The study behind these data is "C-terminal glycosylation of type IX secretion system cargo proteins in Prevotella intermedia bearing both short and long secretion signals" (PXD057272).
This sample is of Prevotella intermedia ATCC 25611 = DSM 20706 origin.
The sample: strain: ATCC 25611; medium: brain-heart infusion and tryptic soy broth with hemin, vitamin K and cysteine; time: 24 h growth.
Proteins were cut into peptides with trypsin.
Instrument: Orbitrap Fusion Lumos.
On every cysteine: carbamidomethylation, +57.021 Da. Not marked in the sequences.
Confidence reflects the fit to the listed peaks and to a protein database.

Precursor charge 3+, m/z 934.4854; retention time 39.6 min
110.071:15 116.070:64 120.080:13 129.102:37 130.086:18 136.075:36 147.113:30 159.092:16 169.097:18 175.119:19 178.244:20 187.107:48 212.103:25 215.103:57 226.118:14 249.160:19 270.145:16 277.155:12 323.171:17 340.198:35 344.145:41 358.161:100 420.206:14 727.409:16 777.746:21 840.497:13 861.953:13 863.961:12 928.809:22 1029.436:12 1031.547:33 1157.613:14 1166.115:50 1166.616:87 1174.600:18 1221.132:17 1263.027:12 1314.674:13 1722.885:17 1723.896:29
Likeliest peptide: EVEIPATPNKPNGGSTGLHQIQLSWK (60%)
Measured neutral mass: 2800.434 Da
Peak labels: imm(H) (110.071); y(1)-H2O (129.102); y(1)-NH3 (130.086); y(1) (147.113); imm(W) (159.092); int(PAT) (270.145); int(PNK) (340.198); b(3) (358.161); y(16)^2+ (861.953); precursor-NH3^3+ (928.809); y(19)^2+ (1031.547); y(22)^2+ (1166.115); y(22)^2+ isotope (1166.616); y(16) (1722.885); y(16) isotope (1723.896)